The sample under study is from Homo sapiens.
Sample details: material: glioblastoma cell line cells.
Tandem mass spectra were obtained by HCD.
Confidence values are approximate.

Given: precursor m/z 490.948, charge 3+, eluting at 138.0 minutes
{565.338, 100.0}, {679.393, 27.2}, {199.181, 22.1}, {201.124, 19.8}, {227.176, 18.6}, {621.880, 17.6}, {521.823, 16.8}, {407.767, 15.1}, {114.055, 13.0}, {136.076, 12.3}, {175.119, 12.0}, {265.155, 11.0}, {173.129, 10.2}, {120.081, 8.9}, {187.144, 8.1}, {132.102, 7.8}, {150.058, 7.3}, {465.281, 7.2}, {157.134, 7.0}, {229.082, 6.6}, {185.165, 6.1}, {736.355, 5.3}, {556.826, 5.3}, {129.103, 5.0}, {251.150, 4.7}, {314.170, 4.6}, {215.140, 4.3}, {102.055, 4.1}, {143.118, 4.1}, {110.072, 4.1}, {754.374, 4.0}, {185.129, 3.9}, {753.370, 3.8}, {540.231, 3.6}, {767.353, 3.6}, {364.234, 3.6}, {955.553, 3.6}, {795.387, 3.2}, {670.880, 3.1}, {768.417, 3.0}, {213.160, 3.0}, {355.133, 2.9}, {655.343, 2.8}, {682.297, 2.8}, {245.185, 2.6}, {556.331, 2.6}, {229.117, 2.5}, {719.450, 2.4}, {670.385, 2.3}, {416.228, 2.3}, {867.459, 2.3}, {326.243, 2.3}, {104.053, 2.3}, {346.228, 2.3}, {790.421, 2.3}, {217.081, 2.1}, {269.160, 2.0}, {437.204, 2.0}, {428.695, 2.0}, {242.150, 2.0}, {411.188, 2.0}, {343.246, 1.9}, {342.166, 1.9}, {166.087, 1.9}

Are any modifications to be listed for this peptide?
Yes, the following: acetylation on the N-terminus.

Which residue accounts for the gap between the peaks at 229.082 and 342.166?
For a gap of 113.084, the match is leucine or isoleucine (L/I), with residue mass 113.084.

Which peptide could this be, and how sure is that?
(+42.01)-ADISLDELIRKR - near certain

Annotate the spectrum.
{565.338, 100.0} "y9++", {679.393, 27.2} "y11++", {199.181, 22.1} "int LI-CO", {201.124, 19.8} "int IS", {227.176, 18.6} "int LI", {621.880, 17.6} "y10++", {521.823, 16.8} "y8++", {407.767, 15.1} "y6++", {114.055, 13.0} "b1", {136.076, 12.3} "unknown", {175.119, 12.0} "y1", {265.155, 11.0} "unknown", {173.129, 10.2} "int IS-CO", {120.081, 8.9} "unknown", {187.144, 8.1} "unknown", {132.102, 7.8} "unknown", {150.058, 7.3} "unknown", {465.281, 7.2} "y7++", {157.134, 7.0} "unknown", {229.082, 6.6} "b2", {185.165, 6.1} "unknown", {736.355, 5.3} "unknown", {556.826, 5.3} "y9-NH3++", {129.103, 5.0} "unknown", {251.150, 4.7} "unknown", {314.170, 4.6} "a3", {215.140, 4.3} "unknown", {102.055, 4.1} "Imm-E", {143.118, 4.1} "unknown", {110.072, 4.1} "unknown", {754.374, 4.0} "unknown", {185.129, 3.9} "unknown", {753.370, 3.8} "unknown", {540.231, 3.6} "unknown", {767.353, 3.6} "unknown", {364.234, 3.6} "unknown", {955.553, 3.6} "unknown", {795.387, 3.2} "unknown", {670.880, 3.1} "y11-NH3++", {768.417, 3.0} "unknown", {213.160, 3.0} "unknown", {355.133, 2.9} "unknown", {655.343, 2.8} "unknown", {682.297, 2.8} "unknown", {245.185, 2.6} "unknown", {556.331, 2.6} "y9-H2O++", {229.117, 2.5} "int DI", {719.450, 2.4} "unknown", {670.385, 2.3} "y11-H2O++", {416.228, 2.3} "unknown", {867.459, 2.3} "unknown", {326.243, 2.3} "unknown", {104.053, 2.3} "unknown", {346.228, 2.3} "unknown", {790.421, 2.3} "unknown", {217.081, 2.1} "unknown", {269.160, 2.0} "unknown", {437.204, 2.0} "unknown", {428.695, 2.0} "unknown", {242.150, 2.0} "unknown", {411.188, 2.0} "b4-H2O", {343.246, 1.9} "y5++", {342.166, 1.9} "b3", {166.087, 1.9} "unknown"

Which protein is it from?
Polymerase delta-interacting protein 3 (POLDIP3, Q9BY77), residues 2 to 13.